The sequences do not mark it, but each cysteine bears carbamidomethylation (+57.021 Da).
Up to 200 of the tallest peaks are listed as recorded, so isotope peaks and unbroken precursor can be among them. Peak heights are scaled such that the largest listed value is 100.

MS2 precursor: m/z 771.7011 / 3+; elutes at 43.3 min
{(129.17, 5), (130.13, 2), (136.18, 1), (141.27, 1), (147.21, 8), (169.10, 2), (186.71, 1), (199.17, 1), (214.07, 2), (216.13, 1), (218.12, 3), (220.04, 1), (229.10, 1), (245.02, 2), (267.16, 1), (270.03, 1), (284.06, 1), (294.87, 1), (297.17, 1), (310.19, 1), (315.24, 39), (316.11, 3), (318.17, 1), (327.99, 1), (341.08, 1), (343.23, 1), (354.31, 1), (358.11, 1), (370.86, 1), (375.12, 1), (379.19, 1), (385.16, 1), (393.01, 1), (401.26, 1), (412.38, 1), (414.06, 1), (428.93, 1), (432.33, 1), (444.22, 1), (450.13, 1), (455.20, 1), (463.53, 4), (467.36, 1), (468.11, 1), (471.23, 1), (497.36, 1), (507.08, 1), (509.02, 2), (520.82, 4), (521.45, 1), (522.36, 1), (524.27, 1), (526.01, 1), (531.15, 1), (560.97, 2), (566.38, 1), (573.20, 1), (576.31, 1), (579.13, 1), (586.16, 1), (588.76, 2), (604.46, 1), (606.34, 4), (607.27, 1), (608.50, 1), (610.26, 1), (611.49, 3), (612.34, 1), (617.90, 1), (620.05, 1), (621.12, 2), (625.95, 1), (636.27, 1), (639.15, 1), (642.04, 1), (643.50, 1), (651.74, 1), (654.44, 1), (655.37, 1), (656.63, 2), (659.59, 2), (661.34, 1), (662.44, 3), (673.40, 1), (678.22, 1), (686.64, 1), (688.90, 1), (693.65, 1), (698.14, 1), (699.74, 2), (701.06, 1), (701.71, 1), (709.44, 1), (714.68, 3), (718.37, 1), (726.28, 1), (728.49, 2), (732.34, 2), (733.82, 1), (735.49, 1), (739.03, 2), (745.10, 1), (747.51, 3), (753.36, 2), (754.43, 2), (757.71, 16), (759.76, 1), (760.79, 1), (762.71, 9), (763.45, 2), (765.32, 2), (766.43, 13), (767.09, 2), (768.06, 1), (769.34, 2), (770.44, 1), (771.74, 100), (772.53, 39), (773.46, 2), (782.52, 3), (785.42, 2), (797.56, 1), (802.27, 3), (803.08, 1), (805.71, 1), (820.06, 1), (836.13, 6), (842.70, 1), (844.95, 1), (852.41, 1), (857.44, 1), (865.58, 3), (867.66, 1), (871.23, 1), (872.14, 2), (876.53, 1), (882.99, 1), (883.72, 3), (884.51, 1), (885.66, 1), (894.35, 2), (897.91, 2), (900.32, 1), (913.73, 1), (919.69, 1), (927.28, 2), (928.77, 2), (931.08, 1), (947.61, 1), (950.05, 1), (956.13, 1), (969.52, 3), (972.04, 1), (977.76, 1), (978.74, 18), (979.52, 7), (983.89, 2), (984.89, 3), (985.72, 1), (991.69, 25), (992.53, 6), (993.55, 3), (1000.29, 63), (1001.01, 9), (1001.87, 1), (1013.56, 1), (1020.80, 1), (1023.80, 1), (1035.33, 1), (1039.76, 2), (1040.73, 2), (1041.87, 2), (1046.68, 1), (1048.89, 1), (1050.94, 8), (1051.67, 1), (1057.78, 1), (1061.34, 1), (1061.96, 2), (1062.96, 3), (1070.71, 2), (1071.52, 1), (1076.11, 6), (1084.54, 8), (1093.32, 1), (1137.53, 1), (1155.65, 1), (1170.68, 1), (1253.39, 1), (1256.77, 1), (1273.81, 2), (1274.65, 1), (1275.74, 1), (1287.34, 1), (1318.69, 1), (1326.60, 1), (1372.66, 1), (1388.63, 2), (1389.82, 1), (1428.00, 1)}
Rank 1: (carb)-GIDENGRPIYDDANRPGDPAK [very likely]
Mods: carbamylation on the N-terminus
Theoretical neutral mass: 2312.0782 Da
Precursor error: +1.4 ppm
Intensity explained: 22%
Bond coverage: 7 of 20
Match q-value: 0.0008
Precursor neutral mass: 2312.081 Da
Order taken from the database: G1-I2, D3-R7, P8-D11, A13-D18
Fragment assignments:
  1000.29 b18++
  315.24 y3
  1050.94 y19++
  147.21 y1
  129.17 y1-H2O
  520.82 y10++
  218.12 y2
  785.42 b7
  214.07 b2
  1388.63 b12
  1389.82 b12 isotope

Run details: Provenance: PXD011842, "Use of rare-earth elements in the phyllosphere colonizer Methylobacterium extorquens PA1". The sample is from Methylorubrum extorquens PA1. Sample details: strain: PA1; material: bacterial cells; setting: in planta (Arabidopsis thaliana phyllosphere). Protease used: trypsin. Acquisition: HCD on Orbitrap Fusion. The fragment scans are low resolution (about ±0.5 m/z).